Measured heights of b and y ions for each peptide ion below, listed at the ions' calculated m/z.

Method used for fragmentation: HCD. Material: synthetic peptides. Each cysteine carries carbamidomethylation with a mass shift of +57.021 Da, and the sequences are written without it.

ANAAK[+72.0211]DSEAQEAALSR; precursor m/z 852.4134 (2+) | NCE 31
175.119	714	y1
186.087	600	b2
257.124	648	b3
262.151	242	y2
328.162	334	b4
375.235	222	y3
446.272	258	y4
517.309	182	y5
528.278	73	b5
588.778	25	y11++
643.305	75	b6
646.352	395	y6
665.299	15	b13++
688.836	16	y12++
724.355	20	y13++
730.337	36	b7
765.358	38	b15++
774.410	260	y7
845.448	522	y8
930.416	5	b9
974.490	305	y9
1061.522	434	y10
1176.549	999	y11
1376.665	405	y12
1447.702	196	y13
1518.739	65	y14

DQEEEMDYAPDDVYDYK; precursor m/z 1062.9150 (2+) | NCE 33
147.113	173	y1
244.093	704	b2
310.176	331	y2
373.135	350	b3
425.203	230	y3
502.178	194	b4
588.266	428	y4
631.221	122	b5
687.335	197	y5
762.261	27	b6
802.362	170	y6
917.389	43	y7
1014.441	999	y8
1085.479	404	y9
1248.542	182	y10
1363.569	120	y11
1494.609	101	y12
1623.652	55	y13

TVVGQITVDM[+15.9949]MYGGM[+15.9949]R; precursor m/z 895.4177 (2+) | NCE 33
175.119	264	y1
201.123	999	b2
300.192	194	b3
357.213	158	b4
436.197	272	y4
485.272	145	b5
598.356	68	b6
599.261	119	y5
730.301	133	y6
877.336	146	y7
992.363	334	y8
1091.432	188	y9
1192.479	632	y10
1305.564	249	y11
1490.644	130	y13
1589.712	70	y14

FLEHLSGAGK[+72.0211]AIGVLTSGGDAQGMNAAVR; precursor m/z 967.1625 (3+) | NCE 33
175.119	450	y1
274.187	175	y2
345.224	118	y3
416.262	137	y4
527.261	181	b4
530.305	328	y5
556.790	278	b10++
592.309	309	b11++
640.345	201	b5
648.851	129	b12++
661.345	108	y6
677.362	174	b13++
718.366	766	y7
727.377	238	b6
846.425	380	y8
855.436	297	b8
917.462	561	y9
1032.489	212	y10
1089.511	476	y11
1112.573	466	b10
1146.532	852	y12
1183.611	807	b11
1185.592	92	b24++
1233.564	870	y13
1296.695	302	b12
1334.612	999	y14
1353.716	411	b13
1447.696	446	y15
1452.785	189	b14
1565.869	127	b15
1603.786	137	y17

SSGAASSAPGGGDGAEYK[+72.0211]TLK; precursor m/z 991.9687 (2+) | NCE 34
147.113	159	y1
175.071	86	b2
232.093	342	b3
260.197	149	y2
303.130	376	b4
361.245	267	y3
374.167	329	b5
561.361	433	y4
682.838	132	y13++
724.424	243	y5
853.467	131	y6
981.525	441	y8
1267.616	246	y12
1364.669	999	y13

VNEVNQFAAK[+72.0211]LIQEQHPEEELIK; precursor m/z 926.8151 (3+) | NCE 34
147.113	214	y1
214.119	799	b2
260.197	127	y2
343.161	999	b3
373.281	82	y3
442.230	118	b4
502.324	110	y4
556.273	39	b5
631.366	83	y5
684.331	57	b6
690.344	45	y11++
746.886	79	y12++
760.409	35	y6
803.428	54	y13++
857.461	894	y7
903.486	54	y14++
939.004	86	y15++
974.523	118	y16++
994.520	276	y8
1048.057	88	y17++
1122.579	113	y9
1251.622	257	y10
1379.680	303	y11
1492.764	327	y12
1605.848	248	y13
1805.964	42	y14

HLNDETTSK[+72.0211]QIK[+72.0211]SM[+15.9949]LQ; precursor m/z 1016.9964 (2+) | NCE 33
147.076	372	y1
251.150	388	b2
260.160	840	y2
407.196	194	y3
480.220	147	b4
494.228	316	y4
609.263	372	b5
613.786	96	b10++
670.328	96	b11++
694.344	203	y5
710.310	162	b6
811.358	198	b7
898.390	217	b8
1098.506	373	b9
1226.565	999	b10
1339.649	881	b11
1539.765	405	b12
1626.797	112	b13

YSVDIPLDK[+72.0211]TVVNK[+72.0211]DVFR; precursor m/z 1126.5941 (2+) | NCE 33
175.119	92	y1
251.103	284	b2
322.187	57	y2
350.171	32	b3
421.256	162	y3
465.198	490	b4
536.283	80	y4
578.282	24	b5
675.335	19	b6
736.399	60	y5
837.957	92	y13++
850.442	211	y6
949.510	246	y7
1048.579	183	y8
1149.626	218	y9
1349.742	215	y10
1464.769	180	y11
1577.853	70	y12
1674.906	999	y13
1787.990	19	y14
1903.017	24	y15

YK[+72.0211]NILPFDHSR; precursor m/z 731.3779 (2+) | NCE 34
175.119	83	y1
262.151	59	y2
364.187	440	b2
379.683	15	y6++
399.210	489	y3
436.225	8	y7++
478.230	452	b3
514.237	47	y4
591.314	128	b4
649.846	5	y10++
661.305	33	y5
704.398	8	b5
758.358	999	y6
871.442	440	y7
984.526	162	y8
1063.546	8	b8
1098.569	496	y9
1298.685	15	y10

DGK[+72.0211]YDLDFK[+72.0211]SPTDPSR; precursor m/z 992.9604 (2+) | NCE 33
173.056	25	b2
175.119	166	y1
359.204	999	y3
373.172	773	b3
474.231	33	y4
536.235	55	b4
651.262	51	b5
672.331	360	y6
759.363	418	y7
764.346	34	b6
879.373	38	b7
959.479	200	y8
1106.548	262	y9
1221.575	293	y10
1334.659	120	y11
1449.686	185	y12
1612.749	131	y13

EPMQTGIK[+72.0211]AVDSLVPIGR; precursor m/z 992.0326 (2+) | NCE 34
175.119	126	y1
227.103	36	b2
232.140	106	y2
345.224	11	y3
358.143	13	b3
442.277	999	y4
486.202	24	b4
541.346	101	y5
587.249	18	b5
644.271	13	b6
654.430	32	y6
741.462	346	y7
757.355	14	b7
856.489	201	y8
955.557	186	y9
1026.594	379	y10
1127.577	13	b10
1226.710	463	y11
1339.794	90	y12
1396.816	324	y13
1497.864	252	y14
1625.922	44	y15
1756.963	26	y16

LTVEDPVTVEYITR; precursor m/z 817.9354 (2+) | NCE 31
175.119	96	y1
215.139	265	b2
276.167	40	y2
314.207	77	b3
389.251	33	y3
443.250	84	b4
539.301	102	y9++
552.314	113	y4
558.277	122	b5
655.330	2	b6
681.357	141	y5
710.870	11	y12++
780.425	135	y6
855.446	3	b8
881.473	197	y7
980.541	94	y8
1077.594	999	y9
1083.557	7	b10
1192.621	326	y10
1321.663	232	y11
1420.732	40	y12

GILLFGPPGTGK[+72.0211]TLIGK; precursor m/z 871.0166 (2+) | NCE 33
147.113	196	y1
171.113	277	b2
204.134	261	y2
284.197	930	b3
317.218	105	y3
397.281	145	b4
522.308	85	y10++
570.835	381	y11++
889.535	86	y8
946.557	116	y9
1043.609	333	y10
1140.662	999	y11
1197.684	698	y12
1344.752	302	y13

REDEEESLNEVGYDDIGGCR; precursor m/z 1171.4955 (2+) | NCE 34
175.119	320	y1
286.151	142	b2
401.178	469	b3
530.221	161	b4
562.277	999	y5
677.304	445	y6
788.306	92	b6
1231.507	141	b10
1665.688	210	b14
1780.714	339	b15